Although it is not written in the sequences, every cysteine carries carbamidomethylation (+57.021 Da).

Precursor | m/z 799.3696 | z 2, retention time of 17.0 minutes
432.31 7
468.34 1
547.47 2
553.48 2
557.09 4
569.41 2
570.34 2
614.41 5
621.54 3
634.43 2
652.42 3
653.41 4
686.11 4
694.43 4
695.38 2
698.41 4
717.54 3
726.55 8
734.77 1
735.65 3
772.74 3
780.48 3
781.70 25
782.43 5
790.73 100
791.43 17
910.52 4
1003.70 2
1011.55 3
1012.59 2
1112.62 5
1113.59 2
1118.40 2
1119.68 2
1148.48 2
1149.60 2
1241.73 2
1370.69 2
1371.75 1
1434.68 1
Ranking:
#1 QVEETTSEFDREK, probability 0.99
Modifications: none; Monoisotopic mass: 1596.7267 Da; Share of listed intensity explained: 60%; Protein: Chaperonin GroEL (groEL, P28598); Location: 350-362; Protein's organism: Bacillus subtilis
What each peak is: 432.31 (y3+) | 694.43 (y5+) | 910.52 (y7+) | 1011.55 (y8+) | 1112.62 (y9+) | 557.09 (y9++) | 621.54 (y10++) | 1370.69 (y11+) | 686.11 (y11++) | 735.65 (y12++) | 569.41 (b5-H2O+) | 1434.68 (b12-NH3+) | 790.73 (p-H2O++) | 695.38 (y5+ isotope) | 1012.59 (y8+ isotope) | 1113.59 (y9+ isotope) | 1371.75 (y11+ isotope)

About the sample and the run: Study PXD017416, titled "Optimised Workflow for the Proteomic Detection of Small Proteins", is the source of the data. Sampled organism(s): Bacillus subtilis subsp. subtilis str. 168. The sample: strain: 168 trp+; material: cells (intracellular proteins); extract: Lys-C digest; method: LTQ Orbitrap Elite, CID. Acquired with CID fragmentation. Low-resolution MS/MS; allow 0.5 m/z on fragment masses.